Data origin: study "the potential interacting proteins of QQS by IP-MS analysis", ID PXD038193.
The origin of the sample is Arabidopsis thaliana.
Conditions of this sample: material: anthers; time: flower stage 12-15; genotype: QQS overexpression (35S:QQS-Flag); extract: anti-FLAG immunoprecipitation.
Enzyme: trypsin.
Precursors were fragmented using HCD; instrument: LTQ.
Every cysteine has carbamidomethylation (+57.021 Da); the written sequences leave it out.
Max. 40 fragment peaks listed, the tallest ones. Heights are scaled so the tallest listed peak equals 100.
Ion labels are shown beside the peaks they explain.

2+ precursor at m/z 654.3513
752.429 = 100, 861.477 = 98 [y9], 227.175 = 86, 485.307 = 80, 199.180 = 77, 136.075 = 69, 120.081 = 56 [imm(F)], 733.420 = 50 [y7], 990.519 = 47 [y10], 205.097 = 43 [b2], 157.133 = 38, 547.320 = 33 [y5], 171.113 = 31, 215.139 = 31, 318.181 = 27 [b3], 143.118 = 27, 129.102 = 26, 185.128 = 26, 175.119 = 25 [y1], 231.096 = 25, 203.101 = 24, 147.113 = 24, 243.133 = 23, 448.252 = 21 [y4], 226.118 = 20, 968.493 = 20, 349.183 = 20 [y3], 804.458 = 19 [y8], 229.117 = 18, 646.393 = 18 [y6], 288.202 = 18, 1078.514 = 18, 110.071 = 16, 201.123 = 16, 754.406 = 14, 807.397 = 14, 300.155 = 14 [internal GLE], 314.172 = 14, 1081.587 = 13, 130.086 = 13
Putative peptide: FGLEGASVVVSSR
Conf.: 0.99
Calculated monoisotopic mass: 1306.6881 Da | Precursor error: -0.1 ppm | Intensity explained: 35% | Order not fixed by the main ion series: F1-G2